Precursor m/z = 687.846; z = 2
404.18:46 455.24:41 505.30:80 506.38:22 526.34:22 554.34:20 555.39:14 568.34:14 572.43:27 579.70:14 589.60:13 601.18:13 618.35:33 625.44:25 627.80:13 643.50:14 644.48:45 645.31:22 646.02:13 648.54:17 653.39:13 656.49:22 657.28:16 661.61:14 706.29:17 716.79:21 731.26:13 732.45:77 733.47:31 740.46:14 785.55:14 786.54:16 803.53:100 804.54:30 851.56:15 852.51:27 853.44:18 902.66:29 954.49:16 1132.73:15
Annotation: y_7 at 803.53, y_4 at 505.30, y_6 at 732.45, y_3 at 404.18, b_4-H2O at 455.24, y_5 at 618.35, y_6 iso1 at 733.47, y_7 iso1 at 804.54, y_8 at 902.66, b_5 at 572.43, b_8-H2O at 852.51, b_6-H2O at 625.44, y_4 iso1 at 506.38, b_5-H2O at 554.34, y_7-NH3 at 786.54, b_9-NH3 at 954.49, y_10 at 1132.73, b_6 at 643.50, b_7-NH3 at 740.46, y_7-H2O at 785.55
Best candidate: ELDDVANLTTQR
Confidence: firm, 99%
Modifications: none; Elemental formula: C56H95N17O23; Share of listed intensity explained: 66%; Bonds covered: 7 of 11; Residues whose order the peaks leave open: E1-L2, T10-R12

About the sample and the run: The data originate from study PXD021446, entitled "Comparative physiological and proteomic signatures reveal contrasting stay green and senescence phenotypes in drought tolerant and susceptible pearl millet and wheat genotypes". The study's record names Triticum aestivum and [Pennisetum] glaucum subsp. monodii. SDS/phenol protein extraction, SDS-PAGE pre-fractionation, in-gel trypsin digestion; 1 µg peptides on EASY-Spray C18 50 cm column, 90 min gradient, nESI-MS/MS on LTQ Orbitrap Elite, top-20 CID data-dependent acquisition; NSAF label-free quantification. Sample conditions: extract: total protein, SDS-PAGE pre-fractionated, in-gel tryptic digest. Digested with trypsin. Recorded with CID fragmentation (instrument: LTQ Orbitrap Elite). Fragment tolerance: 0.5 m/z.